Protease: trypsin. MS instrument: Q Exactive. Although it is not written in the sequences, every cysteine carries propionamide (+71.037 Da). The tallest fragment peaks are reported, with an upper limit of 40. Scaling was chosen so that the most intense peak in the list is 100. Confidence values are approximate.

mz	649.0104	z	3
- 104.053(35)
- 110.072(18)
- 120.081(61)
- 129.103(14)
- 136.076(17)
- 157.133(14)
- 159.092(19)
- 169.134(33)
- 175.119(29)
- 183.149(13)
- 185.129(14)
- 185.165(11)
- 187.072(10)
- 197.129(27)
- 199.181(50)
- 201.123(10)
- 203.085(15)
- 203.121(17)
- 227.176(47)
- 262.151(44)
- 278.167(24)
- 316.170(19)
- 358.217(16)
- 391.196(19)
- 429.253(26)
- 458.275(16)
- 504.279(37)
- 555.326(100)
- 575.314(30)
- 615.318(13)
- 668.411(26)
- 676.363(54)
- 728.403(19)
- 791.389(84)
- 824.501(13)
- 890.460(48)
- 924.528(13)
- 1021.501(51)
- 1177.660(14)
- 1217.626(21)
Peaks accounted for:
mz,ion
175.119,y1 +R
262.151,y2 +S
391.196,y3 +E
504.279,y4 +L
575.314,y5 +A
676.363,y6 +T
791.389,y7 +D
890.460,y8 +V
1021.501,y9 +M
1217.626,y11 +PV
227.176,b2 +LL
358.217,b3 +M
429.253,b4 +A
728.403,b7 +IGE
924.528,b9 +PV
199.181,a2
157.133,int. AI-CO
169.134,int. PV-CO
185.129,int. AI
187.072,int. GE
197.129,int. PV
203.085,int. MA
316.170,int. LMA
104.053,imm. M
Peptide matches:
#1 LLMAIGEPVMVDTALESR - secure
Modifications: none | Molecular formula: C84H145N21O27S2 | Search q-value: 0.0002 | Neutral mass: 1944.009 Da | Order not fixed by the main ion series: I5-E7, P8-V9